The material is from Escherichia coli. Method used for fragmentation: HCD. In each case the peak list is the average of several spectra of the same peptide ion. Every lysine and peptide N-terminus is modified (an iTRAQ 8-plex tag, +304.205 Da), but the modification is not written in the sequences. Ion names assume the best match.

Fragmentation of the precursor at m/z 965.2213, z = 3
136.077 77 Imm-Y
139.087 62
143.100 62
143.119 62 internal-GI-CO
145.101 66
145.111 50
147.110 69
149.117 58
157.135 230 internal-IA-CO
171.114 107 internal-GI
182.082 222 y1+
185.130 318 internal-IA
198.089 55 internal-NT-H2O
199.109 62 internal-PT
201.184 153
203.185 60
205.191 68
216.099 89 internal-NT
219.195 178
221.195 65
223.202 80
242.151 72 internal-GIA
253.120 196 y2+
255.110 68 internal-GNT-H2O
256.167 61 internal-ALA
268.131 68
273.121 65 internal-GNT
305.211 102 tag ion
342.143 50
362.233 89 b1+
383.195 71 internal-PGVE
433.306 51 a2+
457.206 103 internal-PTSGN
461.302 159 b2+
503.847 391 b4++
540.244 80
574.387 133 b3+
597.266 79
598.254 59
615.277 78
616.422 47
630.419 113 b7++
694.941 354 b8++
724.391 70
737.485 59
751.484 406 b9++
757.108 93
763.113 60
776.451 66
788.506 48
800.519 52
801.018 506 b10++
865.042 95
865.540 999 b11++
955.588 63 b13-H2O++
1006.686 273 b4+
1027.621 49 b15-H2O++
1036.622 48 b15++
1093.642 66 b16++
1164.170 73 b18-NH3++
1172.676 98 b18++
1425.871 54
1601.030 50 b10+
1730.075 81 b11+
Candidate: GVLKPGVELVEPTSGNTGIALAY
Reliability: confident, 99%
Elemental formula: C117[13C]14H217N31[15N]2O39; Explained intensity: 75%; Bond coverage: 14 of 22; Source protein: Cysteine synthase A (cysK, P0ABK5); Location: 57-79; Order taken from the database: P5-V7, P12-G15, T17-G18, I19-L21